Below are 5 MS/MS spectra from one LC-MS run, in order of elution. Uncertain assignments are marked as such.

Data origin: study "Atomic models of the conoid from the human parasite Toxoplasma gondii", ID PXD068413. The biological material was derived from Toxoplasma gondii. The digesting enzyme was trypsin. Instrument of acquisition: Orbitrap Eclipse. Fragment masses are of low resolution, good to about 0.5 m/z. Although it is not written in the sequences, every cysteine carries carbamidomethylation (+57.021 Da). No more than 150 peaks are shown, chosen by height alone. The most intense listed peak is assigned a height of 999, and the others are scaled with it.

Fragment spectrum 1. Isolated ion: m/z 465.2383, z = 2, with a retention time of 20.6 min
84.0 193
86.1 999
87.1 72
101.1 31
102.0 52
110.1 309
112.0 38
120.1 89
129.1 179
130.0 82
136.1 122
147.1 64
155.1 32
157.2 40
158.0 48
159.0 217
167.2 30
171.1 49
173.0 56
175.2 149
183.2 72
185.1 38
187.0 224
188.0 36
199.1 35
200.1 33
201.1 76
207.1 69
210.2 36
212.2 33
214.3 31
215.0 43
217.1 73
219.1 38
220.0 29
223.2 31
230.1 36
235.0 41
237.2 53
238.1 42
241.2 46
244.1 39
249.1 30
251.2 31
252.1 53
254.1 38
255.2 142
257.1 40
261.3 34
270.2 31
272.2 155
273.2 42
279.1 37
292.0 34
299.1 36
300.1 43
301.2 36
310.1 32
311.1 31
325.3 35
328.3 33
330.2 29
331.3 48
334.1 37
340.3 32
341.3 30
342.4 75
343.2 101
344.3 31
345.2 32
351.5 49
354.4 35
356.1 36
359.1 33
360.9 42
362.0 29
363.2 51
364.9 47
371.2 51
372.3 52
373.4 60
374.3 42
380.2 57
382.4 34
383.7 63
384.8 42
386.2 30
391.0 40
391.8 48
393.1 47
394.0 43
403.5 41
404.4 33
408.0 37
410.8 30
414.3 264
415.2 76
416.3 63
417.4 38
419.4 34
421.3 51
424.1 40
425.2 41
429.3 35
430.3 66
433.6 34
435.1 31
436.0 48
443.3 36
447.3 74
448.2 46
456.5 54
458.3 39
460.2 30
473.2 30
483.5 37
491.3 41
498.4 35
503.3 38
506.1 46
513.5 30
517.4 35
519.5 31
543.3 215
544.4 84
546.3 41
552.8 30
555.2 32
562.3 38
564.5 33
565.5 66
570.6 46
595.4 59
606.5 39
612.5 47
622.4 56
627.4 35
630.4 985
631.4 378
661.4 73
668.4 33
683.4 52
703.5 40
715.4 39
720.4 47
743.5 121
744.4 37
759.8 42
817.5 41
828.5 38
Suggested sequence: DAISEAAPR
Certainty: very strong
Formula: C38H64N12O15 | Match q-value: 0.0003
Peak assignments:
86.1,immonium L/I
159.0,a2
175.2,y1
187.0,b2
255.2,y2-NH3
272.2,y2 or a3
343.2,y3
414.3,y4
415.2,y4 13C
543.3,y5
544.4,y5 13C
630.4,y6
631.4,y6 13C
743.5,y7
744.4,y7 13C

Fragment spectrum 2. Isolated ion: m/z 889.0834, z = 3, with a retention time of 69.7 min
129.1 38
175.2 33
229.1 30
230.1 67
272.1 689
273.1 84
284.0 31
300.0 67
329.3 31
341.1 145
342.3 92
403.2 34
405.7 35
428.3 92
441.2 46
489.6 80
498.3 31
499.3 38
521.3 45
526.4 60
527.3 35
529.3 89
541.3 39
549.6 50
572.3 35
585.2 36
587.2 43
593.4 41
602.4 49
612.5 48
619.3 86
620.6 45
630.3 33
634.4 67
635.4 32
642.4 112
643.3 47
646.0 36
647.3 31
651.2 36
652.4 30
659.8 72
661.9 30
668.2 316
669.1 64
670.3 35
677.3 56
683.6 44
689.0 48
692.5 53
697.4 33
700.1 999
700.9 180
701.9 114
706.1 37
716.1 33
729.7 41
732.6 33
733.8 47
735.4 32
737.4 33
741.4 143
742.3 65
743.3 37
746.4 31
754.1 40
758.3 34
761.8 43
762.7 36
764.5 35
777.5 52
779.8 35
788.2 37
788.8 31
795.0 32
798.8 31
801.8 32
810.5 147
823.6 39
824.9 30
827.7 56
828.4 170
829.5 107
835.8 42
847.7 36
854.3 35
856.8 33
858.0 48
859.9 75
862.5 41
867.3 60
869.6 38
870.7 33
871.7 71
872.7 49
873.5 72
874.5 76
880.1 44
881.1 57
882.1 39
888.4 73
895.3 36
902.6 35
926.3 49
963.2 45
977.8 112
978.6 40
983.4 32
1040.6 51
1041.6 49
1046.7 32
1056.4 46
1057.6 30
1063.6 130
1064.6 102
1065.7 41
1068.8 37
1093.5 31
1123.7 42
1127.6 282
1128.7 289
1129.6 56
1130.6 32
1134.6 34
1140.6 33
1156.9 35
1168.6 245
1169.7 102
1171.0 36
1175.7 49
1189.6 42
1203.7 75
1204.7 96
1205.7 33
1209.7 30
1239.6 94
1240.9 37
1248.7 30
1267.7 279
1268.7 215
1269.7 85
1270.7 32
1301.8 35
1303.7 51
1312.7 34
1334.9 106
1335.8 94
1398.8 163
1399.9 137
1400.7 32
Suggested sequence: HEM[Oxidation]DIVSPDQVPPM[Oxidation]AIGFQGPDPR
Certainty: very strong
Formula: C115H177N31O38S2 | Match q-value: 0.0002
Peak assignments:
175.2,y1
272.1,y2
529.3,b4
541.3,y5
642.4,b5
643.3,b5 13C
700.1,y13++
741.4,b6
742.3,b6 13C
810.5,b7-H2O
828.4,b7
829.5,b7 13C
873.5,y8
1040.6,b9
1057.6,y10
1168.6,b10
1169.7,b10 13C
1204.7,y11
1205.7,y11 13C
1239.6,a11
1267.7,b11
1268.7,b11 13C
1301.8,y12
1398.8,y13
1399.9,y13 13C

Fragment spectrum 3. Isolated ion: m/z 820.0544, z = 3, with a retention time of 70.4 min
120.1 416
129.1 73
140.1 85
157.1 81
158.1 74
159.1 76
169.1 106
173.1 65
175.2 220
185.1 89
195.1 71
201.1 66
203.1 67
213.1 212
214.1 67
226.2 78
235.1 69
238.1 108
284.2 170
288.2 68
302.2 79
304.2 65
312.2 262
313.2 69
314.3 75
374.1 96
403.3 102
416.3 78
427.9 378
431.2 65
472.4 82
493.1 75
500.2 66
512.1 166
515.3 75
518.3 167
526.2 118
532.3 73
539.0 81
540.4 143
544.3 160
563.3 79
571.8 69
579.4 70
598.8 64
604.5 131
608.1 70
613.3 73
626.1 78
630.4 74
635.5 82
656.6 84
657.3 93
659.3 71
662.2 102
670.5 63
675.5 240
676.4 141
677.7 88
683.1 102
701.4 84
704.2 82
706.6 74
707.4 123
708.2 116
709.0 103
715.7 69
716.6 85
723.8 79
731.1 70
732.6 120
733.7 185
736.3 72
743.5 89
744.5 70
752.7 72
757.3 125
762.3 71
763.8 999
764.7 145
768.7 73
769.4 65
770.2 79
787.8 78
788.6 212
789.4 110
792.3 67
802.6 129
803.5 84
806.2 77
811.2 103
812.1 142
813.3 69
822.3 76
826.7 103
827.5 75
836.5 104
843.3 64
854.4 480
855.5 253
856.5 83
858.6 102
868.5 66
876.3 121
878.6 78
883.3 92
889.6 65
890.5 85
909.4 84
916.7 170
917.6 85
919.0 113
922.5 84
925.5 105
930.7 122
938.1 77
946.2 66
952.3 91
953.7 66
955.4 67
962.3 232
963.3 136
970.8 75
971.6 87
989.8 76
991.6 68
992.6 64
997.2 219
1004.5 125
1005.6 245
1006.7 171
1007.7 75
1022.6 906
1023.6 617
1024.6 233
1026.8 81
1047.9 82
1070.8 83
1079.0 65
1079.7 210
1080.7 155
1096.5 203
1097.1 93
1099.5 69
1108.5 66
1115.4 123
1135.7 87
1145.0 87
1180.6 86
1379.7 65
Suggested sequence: ETAFSSALDSAENLPAPGSSVDHR
Certainty: very strong
Formula: C103H160N30O40 | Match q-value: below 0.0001
Peak assignments:
120.1,immonium F
175.2,y1
203.1,a2
213.1,b2-H2O
284.2,b3-H2O
302.2,b3
312.2,y2
427.9,y8++
431.2,b4-H2O
518.3,b5-H2O
526.2,y4
613.3,y5
757.3,y7
826.7,y16++
854.4,y8
855.5,y8 13C
883.3,y17++
922.5,b9
925.5,y9
962.3,y19++
991.6,b10-H2O
1004.5,y10-H2O
1005.6,y20++ or y10-NH3
1022.6,y10
1023.6,y10 13C
1135.7,y11

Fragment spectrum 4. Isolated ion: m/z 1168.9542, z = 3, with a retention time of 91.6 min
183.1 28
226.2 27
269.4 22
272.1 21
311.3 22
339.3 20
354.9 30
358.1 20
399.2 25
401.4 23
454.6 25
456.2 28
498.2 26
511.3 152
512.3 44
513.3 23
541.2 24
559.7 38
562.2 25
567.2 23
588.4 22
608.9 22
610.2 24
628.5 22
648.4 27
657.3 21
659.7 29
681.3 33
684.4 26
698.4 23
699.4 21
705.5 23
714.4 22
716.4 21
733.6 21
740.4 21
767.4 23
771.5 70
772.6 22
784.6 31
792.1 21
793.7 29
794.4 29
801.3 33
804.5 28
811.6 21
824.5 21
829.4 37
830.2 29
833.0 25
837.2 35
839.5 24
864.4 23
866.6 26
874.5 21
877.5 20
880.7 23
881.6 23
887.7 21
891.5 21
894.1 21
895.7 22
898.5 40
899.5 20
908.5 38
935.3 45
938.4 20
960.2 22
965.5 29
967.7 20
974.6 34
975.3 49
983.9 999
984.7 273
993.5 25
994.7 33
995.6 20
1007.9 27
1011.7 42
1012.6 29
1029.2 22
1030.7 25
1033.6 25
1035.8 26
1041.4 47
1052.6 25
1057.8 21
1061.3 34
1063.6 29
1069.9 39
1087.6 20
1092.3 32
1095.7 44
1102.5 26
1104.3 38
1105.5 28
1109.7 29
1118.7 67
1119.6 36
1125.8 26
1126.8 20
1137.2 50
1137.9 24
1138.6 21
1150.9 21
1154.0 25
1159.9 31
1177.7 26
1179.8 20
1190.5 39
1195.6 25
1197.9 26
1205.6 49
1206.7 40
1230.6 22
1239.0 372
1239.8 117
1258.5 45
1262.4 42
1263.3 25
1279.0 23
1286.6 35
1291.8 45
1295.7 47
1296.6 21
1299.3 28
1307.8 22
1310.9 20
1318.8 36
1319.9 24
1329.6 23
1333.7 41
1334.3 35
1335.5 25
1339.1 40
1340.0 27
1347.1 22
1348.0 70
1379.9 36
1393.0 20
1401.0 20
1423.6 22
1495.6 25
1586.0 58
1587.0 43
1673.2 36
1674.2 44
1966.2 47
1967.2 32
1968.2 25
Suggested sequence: LSLSDANGASIPGALGDPPVSPAVLSPLHGPAGAVSGR
Certainty: strong
Formula: C153H250N44O50 | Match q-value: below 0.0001
Peak assignments:
511.3,y11++
714.4,y8
771.5,y9
772.6,y9 13C
829.4,b9
983.9,y21++
1118.7,y12
1119.6,y12 13C
1205.6,y13
1206.7,y13 13C
1239.0,y27++
1318.8,y14
1319.9,y14 13C
1586.0,y17
1587.0,y17 13C
1966.2,y21
1967.2,y21 13C

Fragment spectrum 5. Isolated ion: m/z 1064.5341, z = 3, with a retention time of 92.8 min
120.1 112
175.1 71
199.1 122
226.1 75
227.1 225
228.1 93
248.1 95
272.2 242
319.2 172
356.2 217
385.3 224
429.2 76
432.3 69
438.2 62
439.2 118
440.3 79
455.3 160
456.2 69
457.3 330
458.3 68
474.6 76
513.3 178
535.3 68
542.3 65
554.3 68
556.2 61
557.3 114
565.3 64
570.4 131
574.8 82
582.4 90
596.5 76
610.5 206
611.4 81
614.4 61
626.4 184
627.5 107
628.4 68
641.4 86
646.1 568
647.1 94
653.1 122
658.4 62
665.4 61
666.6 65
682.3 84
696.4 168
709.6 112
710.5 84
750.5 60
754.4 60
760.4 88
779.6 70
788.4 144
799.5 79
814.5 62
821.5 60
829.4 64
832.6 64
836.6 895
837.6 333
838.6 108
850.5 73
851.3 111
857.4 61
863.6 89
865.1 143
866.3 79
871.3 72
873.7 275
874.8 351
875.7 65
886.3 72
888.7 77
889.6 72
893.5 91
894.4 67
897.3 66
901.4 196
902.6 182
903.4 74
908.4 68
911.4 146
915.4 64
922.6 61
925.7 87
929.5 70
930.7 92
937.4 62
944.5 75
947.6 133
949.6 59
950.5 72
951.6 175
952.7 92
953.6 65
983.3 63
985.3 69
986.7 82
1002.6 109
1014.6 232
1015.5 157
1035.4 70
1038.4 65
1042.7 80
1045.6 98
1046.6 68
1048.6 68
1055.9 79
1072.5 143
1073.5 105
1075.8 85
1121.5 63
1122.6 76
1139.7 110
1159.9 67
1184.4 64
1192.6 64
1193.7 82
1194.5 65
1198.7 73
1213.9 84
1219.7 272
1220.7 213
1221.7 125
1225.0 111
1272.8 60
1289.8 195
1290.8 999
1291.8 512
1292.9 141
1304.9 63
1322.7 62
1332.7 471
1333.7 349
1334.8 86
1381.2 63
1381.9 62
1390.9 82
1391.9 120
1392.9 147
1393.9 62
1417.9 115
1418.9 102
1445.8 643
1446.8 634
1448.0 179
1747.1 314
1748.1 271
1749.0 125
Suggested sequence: SCAIPYHDGAFLIPEETPQNDPLLQLPR
Certainty: weak
Alternatives: SCAIPYHDGAFLIPEETPQNDPILQLPR (weak)
These differ only by I and L, which have the same mass.
Peak assignments (best match):
120.1,immonium F
175.1,y1
248.1,b2
272.2,y2
319.2,b3
385.3,y3
432.3,b4
513.3,y4
610.5,b11++
626.4,y5
646.1,y11++
829.4,b7
836.6,y7
837.6,y7 13C
865.1,y15-H2O++
930.7,y16++
944.5,b8
951.6,y8
952.7,y8 13C
1048.6,y9-NH3
1072.5,b10
1073.5,b10 13C
1193.7,y10
1194.5,y10 13C
1219.7,b11
1220.7,b11 13C
1272.8,y11-H2O
1290.8,y11
1291.8,y11 13C
1391.9,y12
1445.8,b13
1446.8,b13 13C
1747.1,y15
1748.1,y15 13C